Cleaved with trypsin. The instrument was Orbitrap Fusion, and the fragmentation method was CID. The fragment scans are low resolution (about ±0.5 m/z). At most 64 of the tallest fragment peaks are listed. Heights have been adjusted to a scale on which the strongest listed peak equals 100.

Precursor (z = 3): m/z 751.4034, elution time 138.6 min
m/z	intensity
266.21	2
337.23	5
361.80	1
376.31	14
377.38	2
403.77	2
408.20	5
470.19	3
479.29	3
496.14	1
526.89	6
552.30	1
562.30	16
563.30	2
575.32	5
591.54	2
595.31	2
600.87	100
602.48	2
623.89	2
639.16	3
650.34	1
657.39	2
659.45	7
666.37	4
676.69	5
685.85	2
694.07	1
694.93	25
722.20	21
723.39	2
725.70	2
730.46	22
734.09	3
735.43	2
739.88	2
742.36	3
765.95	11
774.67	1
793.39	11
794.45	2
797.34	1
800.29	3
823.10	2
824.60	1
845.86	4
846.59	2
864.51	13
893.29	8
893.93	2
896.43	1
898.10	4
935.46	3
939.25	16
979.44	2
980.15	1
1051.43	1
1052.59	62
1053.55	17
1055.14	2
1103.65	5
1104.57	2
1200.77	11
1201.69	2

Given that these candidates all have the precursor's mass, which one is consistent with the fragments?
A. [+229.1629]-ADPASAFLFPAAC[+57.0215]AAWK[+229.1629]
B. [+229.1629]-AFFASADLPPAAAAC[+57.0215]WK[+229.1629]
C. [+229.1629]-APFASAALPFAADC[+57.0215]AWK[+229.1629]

Choice B ([+229.1629]-AFFASADLPPAAAAC[+57.0215]WK[+229.1629]). Count the b and y ions that match: 7 for A, 17 for B and 8 for C.

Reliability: almost certain, 99%
Interpreted peaks: 376.31 (y1); 377.38 (y1 isotope); 526.89 (b8++); 562.30 (y2); 563.30 (y2 isotope); 575.32 (b9++); 600.87 (y9++); 657.39 (y10++); 659.45 (b11++); 666.37 (b4); 685.85 (b12-H2O++); 694.93 (b12++); 722.20 (y3 or b13-NH3++); 730.46 (b13++); 765.95 (b14++); 793.39 (y4); 794.45 (y4 isotope); 845.86 (b15++); 864.51 (y5); 893.93 (y15-H2O++); 935.46 (y6); 939.25 (b16++); 1052.59 (b8); 1053.55 (b8 isotope); 1103.65 (y8); 1104.57 (y8 isotope); 1200.77 (y9); 1201.69 (y9 isotope)